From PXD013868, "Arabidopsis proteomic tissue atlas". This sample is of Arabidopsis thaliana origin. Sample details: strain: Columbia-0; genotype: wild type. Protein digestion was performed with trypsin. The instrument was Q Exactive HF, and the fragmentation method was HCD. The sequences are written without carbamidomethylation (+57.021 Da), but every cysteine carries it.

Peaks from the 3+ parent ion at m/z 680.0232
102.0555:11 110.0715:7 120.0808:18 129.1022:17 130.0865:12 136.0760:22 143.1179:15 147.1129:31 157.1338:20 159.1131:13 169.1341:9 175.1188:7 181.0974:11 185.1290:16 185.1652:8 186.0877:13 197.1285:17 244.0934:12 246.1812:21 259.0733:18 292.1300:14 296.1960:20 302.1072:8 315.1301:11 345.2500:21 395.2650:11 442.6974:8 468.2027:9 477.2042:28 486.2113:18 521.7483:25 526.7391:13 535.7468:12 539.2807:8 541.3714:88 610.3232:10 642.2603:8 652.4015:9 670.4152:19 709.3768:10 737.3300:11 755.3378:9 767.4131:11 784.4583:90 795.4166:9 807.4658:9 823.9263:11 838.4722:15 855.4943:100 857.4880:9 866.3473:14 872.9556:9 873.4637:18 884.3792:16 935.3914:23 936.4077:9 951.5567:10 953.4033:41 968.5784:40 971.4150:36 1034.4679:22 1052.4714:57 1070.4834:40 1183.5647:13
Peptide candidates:
#1 EM[Oxidation]LDHLESVLANEPVVVK (99%)
Chemical formula: C89H148N22O30S; Intensity explained: 75%; Observed mass: 2037.048 Da; Stretches of unproven order: E1-H5, P14-V15
Ion assignments:
147.1129,y1 +K
246.1812,y2 +V
345.2500,y3 +V
541.3714,y5 +PV
670.4152,y6 +E
784.4583,y7 +N
855.4943,y8 +A
968.5784,y9 +L
642.2603,b5
755.3378,b6 +L
884.3792,b7 +E
442.6974,b7++
971.4150,b8 +S
486.2113,b8++
1070.4834,b9 +V
535.7468,b9++
1183.5647,b10 +L
129.1022,y1-H2O
130.0865,y1-NH3
652.4015,y6-H2O
838.4722,y8-NH3
951.5567,y9-NH3
259.0733,b2-H2O
737.3300,b6-H2O
953.4033,b8-H2O
477.2042,b8-H2O++
1052.4714,b9-H2O
526.7391,b9-H2O++
102.0555,a1
157.1338,int(LA-CO)
169.1341,int(PV-CO)
185.1290,int(LA)
186.0877,int(AN)
197.1285,int(PV)
244.0934,int(NE)
296.1960,int(PVV)
315.1301,int(ANE)
395.2650,int(PVVV)
110.0715,immonium H